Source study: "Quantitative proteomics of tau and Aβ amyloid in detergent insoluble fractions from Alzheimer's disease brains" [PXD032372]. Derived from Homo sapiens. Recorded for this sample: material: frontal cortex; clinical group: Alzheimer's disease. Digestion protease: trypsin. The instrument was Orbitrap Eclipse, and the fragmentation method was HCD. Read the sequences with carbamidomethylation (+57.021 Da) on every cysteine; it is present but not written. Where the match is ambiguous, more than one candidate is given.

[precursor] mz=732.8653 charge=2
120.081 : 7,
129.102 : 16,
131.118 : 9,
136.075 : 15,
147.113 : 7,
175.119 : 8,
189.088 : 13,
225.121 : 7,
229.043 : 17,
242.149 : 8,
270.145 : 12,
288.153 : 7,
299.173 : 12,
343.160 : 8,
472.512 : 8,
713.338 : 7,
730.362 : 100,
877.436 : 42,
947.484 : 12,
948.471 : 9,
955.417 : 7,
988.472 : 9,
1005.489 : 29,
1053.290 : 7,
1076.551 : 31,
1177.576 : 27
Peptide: STVTAQFPGACGLR 0.99
Modifications: only the fixed ones
Formula: C62H101N19O20S
Calculated mass: 1463.7191 Da
Precursor error: -2.1 ppm
Bond coverage: 7 of 13
From protein: TAR DNA-binding protein 43 (TARDBP, Q13148)
Position in protein: 29-42
Precursor neutral mass: 1463.716 Da
Termini: one end was not made by the enzyme
Residues the ladder does not order: S1-T2, P8-L13
Matched peaks: F immonium at 120.081, y1 at 175.119, b2 at 189.088, b3-H2O at 270.145, b3 at 288.153, y7-NH3 at 713.338, y7 at 730.362, y8 at 877.436, y9-NH3 at 988.472, y9 at 1005.489, y10 at 1076.551, y11 at 1177.576